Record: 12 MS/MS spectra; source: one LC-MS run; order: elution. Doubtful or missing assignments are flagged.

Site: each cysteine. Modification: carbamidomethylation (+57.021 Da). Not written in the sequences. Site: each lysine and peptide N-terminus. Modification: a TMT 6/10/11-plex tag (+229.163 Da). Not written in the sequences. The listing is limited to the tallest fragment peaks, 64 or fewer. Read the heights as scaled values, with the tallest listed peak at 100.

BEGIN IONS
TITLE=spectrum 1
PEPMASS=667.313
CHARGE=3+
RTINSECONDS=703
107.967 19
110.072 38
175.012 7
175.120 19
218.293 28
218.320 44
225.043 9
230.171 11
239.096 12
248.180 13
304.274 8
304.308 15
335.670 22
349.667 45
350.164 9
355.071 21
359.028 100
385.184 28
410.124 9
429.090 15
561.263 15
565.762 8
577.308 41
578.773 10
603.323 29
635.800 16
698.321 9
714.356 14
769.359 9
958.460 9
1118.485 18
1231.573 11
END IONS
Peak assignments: 175.120: y1 +R | 577.308: y5 | 958.460: y8 +NNH[Oxidation] | 1118.485: y9 +C | 1231.573: y10 +I | 561.263: b3 +CGN | 698.321: b4 +H | 349.667: b4(2+) | 769.359: b5 +A | 385.184: b5(2+) | 578.773: b8(2+) +ICN | 110.072: imm H | 230.171: tag ion
Sequence: CGNHAICNNH[Oxidation]PGTFR
Match confidence: 0.40
Alternatives: CGNHAICNNHP[Oxidation]GTFR (prob. 0.35)

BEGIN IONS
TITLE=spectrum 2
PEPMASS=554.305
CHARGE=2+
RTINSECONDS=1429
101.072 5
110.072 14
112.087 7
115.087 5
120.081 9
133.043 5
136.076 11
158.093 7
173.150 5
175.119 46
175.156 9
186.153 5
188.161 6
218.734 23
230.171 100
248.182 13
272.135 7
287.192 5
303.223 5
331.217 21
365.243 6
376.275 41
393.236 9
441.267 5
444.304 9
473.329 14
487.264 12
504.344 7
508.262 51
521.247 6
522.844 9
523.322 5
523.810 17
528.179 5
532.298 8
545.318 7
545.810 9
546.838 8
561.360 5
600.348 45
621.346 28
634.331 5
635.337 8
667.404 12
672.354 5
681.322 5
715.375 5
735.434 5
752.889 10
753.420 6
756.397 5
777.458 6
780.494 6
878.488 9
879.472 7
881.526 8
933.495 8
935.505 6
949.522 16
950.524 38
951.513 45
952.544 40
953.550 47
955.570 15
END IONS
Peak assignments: 175.119: y1 +R | 487.264: y4 +PTN | 600.348: y5 +L | 715.375: y6 +D | 393.236: b1 +Y | 508.262: b2 +D | 621.346: b3 +L | 933.495: b6 +PTN | 158.093: y1-NH3 | 272.135: y2-NH3 | 365.243: a1 | 112.087: imm R-NH3 | 136.076: imm Y | 230.171: tag ion
Sequence: YDLPTNR
Match confidence: 0.85
Alternatives: none in contention
Elemental formula: C46[13C]4H79N12[15N]O15
Matched intensity: 37%
Backbone bonds with an ion: 4 of 6

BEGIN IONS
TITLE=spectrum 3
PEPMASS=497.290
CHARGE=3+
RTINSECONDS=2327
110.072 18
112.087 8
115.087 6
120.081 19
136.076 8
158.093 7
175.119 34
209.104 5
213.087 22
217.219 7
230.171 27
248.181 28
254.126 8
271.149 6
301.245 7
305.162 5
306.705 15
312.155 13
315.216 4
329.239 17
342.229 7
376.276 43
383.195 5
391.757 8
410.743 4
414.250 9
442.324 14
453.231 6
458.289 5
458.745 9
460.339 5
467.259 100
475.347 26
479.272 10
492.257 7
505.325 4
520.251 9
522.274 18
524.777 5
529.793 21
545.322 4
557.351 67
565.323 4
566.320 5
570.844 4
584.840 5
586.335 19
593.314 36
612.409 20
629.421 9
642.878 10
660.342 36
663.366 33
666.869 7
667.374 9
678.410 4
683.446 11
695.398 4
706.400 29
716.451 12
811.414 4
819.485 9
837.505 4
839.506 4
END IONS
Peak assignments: 175.119: y1 +R | 453.231: y3 +MF | 663.366: y5 +PI | 467.259: y7(2+) +NR | 524.777: y8(2+) +N[Deamidated] | 329.239: b1 +V | 442.324: b2 +L | 557.351: b3 +N[Deamidated] | 414.250: b5(2+) +NR | 584.840: b8(2+) +PIM | 158.093: y1-NH3 | 305.162: y2-NH3 | 458.745: y7-NH3(2+) | 301.245: a1 | 112.087: imm R-NH3 | 120.081: imm F | 230.171: tag ion
Sequence: VLN[Deamidated]NRPIMFR
Match confidence: 0.99
Alternatives: none in contention
Elemental formula: C64[13C]4H113N18[15N]O16S
Matched intensity: 40%
Backbone bonds with an ion: 7 of 9

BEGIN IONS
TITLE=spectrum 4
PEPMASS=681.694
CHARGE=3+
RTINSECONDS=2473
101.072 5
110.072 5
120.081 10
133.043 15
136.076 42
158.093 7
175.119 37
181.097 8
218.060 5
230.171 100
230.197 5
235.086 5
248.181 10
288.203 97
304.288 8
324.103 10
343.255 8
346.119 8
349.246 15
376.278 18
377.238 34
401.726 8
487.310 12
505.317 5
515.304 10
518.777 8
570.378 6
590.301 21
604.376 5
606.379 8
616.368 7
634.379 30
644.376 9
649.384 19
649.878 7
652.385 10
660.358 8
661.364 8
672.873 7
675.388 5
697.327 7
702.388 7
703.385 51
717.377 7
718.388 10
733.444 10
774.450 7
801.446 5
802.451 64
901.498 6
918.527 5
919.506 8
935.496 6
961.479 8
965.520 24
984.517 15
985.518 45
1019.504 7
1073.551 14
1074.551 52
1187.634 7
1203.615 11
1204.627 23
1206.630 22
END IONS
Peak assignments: none made
Sequence: unassigned

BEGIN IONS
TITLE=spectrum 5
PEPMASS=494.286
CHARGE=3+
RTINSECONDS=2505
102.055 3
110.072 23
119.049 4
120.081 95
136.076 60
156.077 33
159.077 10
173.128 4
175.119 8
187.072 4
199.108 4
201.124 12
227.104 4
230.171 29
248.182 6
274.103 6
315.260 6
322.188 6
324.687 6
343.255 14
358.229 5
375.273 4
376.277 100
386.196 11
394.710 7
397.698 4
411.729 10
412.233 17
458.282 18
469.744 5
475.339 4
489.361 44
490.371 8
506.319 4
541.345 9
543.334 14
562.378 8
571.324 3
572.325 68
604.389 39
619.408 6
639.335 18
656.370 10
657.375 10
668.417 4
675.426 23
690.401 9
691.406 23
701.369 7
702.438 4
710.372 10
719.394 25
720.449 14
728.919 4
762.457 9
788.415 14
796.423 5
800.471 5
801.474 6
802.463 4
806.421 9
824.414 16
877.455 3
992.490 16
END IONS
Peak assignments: 376.277: y1 +K | 489.361: y2 +I | 604.389: y3 +D | 675.426: y4 +A | 762.457: y5 +S | 343.255: b1 +I | 458.282: b2 +N[Deamidated] | 572.325: b3 +N | 719.394: b4 +F | 806.421: b5 +S | 877.455: b6 +A | 992.490: b7 +D | 788.415: b5-H2O | 315.260: a1 | 159.077: int. SA | 187.072: int. AD | 274.103: int. SAD | 120.081: imm F | 230.171: tag ion
Sequence: IN[Deamidated]NFSADIK
Match confidence: 0.98
Alternatives: none in contention
Elemental formula: C61[13C]8H111N13[15N]2O20
Matched intensity: 55%
Backbone bonds with an ion: 8 of 8
Protein's organism: Rattus norvegicus

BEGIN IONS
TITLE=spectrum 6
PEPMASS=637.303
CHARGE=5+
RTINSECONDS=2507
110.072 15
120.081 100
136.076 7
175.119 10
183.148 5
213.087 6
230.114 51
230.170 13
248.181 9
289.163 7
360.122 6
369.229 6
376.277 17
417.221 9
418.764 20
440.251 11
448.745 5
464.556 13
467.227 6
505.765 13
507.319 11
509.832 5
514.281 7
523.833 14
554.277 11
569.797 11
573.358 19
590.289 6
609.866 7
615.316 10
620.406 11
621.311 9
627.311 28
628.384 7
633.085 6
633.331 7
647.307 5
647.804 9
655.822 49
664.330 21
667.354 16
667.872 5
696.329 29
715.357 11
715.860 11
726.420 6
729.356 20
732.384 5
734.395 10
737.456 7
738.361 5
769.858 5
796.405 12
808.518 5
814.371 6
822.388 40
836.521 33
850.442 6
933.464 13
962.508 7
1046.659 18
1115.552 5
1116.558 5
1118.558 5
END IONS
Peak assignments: 175.119: y1 +R | 289.163: y3 +GG | 417.221: y4 +Q | 554.277: y5 +H | 796.405: y7 +EL | 933.464: y8 +H | 590.289: y10(2+) +M[Oxidation]V | 647.804: y11(2+) +D | 696.329: y12(2+) +P | 464.556: y12(3+) | 769.858: y13(2+) +F | 448.745: b5(2+) | 505.765: b6(2+) +N | 569.797: b7(2+) +Q | 627.311: b8(2+) +D | 655.822: b9(2+) +G | 729.356: b10(2+) +F | 822.388: b12(2+) +AD | 664.330: y12-CH4SO(2+) | 732.384: b4-NH3 | 647.307: b9-NH3(2+) | 213.087: int. PD | 360.122: int. PDM[Oxidation] | 110.072: imm H | 120.081: imm F | 230.170: tag ion
Sequence: RDFTFNQDGFADFPDM[Oxidation]VHELHQGGR with an M+1 precursor
Match confidence: 0.98
Alternatives: none in contention
Elemental formula: C137[13C]4H202N39[15N]O43S
Matched intensity: 53%
Backbone bonds with an ion: 16 of 24
Protein's organism: Rattus norvegicus

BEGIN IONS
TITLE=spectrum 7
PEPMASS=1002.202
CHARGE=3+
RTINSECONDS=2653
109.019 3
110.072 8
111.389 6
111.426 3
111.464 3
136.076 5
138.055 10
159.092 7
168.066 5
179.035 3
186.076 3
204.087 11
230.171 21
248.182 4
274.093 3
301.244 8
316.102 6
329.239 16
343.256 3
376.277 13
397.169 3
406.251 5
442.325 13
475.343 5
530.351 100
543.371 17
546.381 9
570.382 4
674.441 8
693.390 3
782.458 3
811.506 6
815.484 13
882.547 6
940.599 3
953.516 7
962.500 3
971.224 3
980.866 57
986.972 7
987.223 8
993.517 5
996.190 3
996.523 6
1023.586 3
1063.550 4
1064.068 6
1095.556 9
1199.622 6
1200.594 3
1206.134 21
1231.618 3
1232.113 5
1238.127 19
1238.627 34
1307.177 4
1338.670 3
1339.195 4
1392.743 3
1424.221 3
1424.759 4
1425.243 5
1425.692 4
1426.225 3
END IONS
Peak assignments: none made
Sequence: unknown

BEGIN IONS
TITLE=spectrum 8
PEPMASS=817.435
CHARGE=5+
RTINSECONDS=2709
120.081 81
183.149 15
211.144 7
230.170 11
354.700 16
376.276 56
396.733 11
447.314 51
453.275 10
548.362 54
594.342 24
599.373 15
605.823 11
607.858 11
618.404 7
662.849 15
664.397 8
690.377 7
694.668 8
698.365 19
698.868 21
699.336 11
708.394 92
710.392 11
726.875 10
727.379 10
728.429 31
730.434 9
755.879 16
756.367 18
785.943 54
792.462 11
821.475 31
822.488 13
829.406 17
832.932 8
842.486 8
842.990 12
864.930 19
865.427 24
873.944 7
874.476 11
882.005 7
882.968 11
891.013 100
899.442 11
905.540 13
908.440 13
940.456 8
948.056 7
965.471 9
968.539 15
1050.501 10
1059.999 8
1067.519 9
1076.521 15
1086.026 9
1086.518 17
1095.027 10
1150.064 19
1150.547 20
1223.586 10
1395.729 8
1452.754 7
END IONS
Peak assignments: 376.276: y1 +K | 607.858: y9(2+) | 664.397: y10(2+) +I | 728.429: y11(2+) +Q | 785.943: y12(2+) +N[Deamidated] | 842.486: y13(2+) +I | 891.013: y14(2+) +P | 594.342: y14(3+) | 874.476: b6 | 699.336: b10(2+) | 755.879: b11(2+) +I | 829.406: b12(2+) +F | 864.930: b13(2+) +A | 908.440: b14(2+) +S | 965.471: b15(2+) +N | 1095.027: b18(2+) +TSA | 882.005: y14-H2O(2+) | 899.442: b14-H2O(2+) | 1050.501: b17-H2O(2+) | 1086.026: b18-H2O(2+) | 1086.518: b18-NH3(2+) | 183.149: int. LP-CO | 211.144: int. LP | 120.081: imm F | 230.170: tag ion | 842.990: y13(2+) M+1 | 865.427: b13(2+) M+1
Sequence: EVESVTPEHCIFASNTSALPIN[Deamidated]QIAAVSQRPEK with an M+1 precursor
Match confidence: 0.85
Alternatives: none in contention
Elemental formula: C172[13C]8H291N45[15N]2O58S
Matched intensity: 50%
Backbone bonds with an ion: 15 of 32
Protein's organism: Rattus norvegicus

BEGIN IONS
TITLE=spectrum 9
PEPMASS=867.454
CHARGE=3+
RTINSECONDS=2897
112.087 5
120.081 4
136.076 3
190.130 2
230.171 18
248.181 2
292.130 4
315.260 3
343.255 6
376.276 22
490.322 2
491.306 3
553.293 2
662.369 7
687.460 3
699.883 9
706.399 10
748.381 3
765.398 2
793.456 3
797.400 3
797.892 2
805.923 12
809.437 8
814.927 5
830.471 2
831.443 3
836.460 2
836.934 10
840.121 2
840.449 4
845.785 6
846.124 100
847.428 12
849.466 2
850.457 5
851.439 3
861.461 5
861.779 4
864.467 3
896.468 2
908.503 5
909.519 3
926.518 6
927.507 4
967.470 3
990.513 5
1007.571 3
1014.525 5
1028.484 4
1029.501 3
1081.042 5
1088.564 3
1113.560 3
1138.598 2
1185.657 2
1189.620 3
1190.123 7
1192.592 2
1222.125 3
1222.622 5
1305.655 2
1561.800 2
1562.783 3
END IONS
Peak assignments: none made
Sequence: no reliable match

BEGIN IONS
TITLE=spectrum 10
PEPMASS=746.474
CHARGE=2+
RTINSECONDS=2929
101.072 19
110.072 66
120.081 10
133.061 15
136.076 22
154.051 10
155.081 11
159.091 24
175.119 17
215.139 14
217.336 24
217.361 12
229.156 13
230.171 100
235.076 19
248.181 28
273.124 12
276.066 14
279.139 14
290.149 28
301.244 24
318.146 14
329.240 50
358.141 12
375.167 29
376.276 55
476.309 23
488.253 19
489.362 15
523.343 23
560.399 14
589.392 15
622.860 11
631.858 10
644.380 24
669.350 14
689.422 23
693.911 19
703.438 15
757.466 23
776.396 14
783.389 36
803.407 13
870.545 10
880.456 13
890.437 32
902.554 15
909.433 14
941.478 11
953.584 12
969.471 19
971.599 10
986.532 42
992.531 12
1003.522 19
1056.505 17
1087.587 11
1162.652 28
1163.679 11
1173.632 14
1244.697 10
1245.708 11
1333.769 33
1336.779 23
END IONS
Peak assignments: 376.276: y1 +K | 489.362: y2 +L | 560.399: y3 +A | 902.554: y6 +NVE | 329.240: b1 +V | 476.309: b2 +F | 589.392: b3 +L | 703.438: b4 +N | 301.244: a1 | 120.081: imm F | 230.171: tag ion
Sequence: VFLNVEALK with an M+1 precursor
Match confidence: 0.99
Alternatives: none in contention
Elemental formula: C65[13C]8H121N13[15N]2O17
Matched intensity: 25%
Backbone bonds with an ion: 7 of 8

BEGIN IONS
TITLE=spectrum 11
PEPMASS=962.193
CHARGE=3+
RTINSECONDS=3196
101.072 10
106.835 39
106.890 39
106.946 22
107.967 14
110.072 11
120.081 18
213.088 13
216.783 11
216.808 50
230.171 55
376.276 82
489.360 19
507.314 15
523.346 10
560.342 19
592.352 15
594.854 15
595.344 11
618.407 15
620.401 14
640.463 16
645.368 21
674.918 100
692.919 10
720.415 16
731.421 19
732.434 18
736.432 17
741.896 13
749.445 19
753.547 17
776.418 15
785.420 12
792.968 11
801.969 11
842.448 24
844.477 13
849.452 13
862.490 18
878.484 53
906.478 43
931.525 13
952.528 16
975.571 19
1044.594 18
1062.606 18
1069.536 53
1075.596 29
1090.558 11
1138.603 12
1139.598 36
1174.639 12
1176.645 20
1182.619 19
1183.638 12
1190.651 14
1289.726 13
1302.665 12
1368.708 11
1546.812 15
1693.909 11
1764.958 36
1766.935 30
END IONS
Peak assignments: 376.276: y1 +K | 523.346: y2 +F | 1139.598: y8 | 1368.708: y10 +TQ | 862.490: b6 | 975.571: b7 +L | 1062.606: b8 +S | 1176.645: b9 +N | 1289.726: b10 +L | 1075.596: y8-CH4SO | 844.477: b6-H2O | 1044.594: b8-H2O | 101.072: imm Q | 120.081: imm F | 230.171: tag ion
Sequence: LLDFGSLSNLQVTQPTVGM[Oxidation]N[Deamidated]FK
Match confidence: 0.80
Alternatives: none in contention

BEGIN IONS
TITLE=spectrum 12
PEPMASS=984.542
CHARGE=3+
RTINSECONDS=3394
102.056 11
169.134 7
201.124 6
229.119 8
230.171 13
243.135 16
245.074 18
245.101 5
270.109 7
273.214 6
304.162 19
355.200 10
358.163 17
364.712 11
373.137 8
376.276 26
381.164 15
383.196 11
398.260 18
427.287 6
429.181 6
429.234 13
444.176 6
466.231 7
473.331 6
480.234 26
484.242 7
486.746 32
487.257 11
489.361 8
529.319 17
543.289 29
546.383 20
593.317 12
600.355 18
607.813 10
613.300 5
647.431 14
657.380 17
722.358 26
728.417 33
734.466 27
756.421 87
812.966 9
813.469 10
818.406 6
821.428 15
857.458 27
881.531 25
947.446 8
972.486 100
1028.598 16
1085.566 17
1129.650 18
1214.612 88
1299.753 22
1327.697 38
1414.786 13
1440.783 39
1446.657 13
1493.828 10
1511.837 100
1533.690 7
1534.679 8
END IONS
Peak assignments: 376.276: y1 +K | 489.361: y2 +L | 546.383: y3 +G | 647.431: y4 +T | 734.466: y5 +S | 881.531: y6 +F | 1028.598: y7 +F | 1129.650: y8 +T | 1299.753: y10 +GL | 1414.786: y11 +N[Deamidated] | 1511.837: y12 +P | 756.421: y12(2+) | 812.966: y13(2+) +L | 529.319: b3 +GIE | 600.355: b4 +A | 657.380: b5 +G | 728.417: b6 +A | 857.458: b7 +E | 972.486: b8 +D | 1085.566: b9 +L | 1214.612: b10 +E | 1327.697: b11 +I | 1440.783: b12 +L | 1493.828: y12-H2O | 201.124: int. DL-CO | 229.119: int. DL | 243.135: int. IE | 270.109: int. PN[Deamidated]G | 358.163: int. EDL | 373.137: int. GAED | 383.196: int. LPN[Deamidated]G | 484.242: int. PN[Deamidated]GLT | 102.056: imm E | 230.171: tag ion | 813.469: y13(2+) M+1
Sequence: GIEAGAEDLEILPN[Deamidated]GLTFFSTGLK
Match confidence: 0.90
Alternatives: none in contention
Elemental formula: C129[13C]8H217N27[15N]2O42
Matched intensity: 71%
Backbone bonds with an ion: 20 of 23
Protein's organism: Rattus norvegicus

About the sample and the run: The sample analysed here came from Rattus norvegicus. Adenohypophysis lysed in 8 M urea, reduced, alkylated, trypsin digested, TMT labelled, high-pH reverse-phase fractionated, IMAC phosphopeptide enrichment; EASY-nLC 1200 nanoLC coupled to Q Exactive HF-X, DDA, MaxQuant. Recorded for this sample: material: adenohypophysis; multiplexed conditions: negative control and GnRH (gonadorelin) treated. The protease used was trypsin. The peptide ions were fragmented by HCD.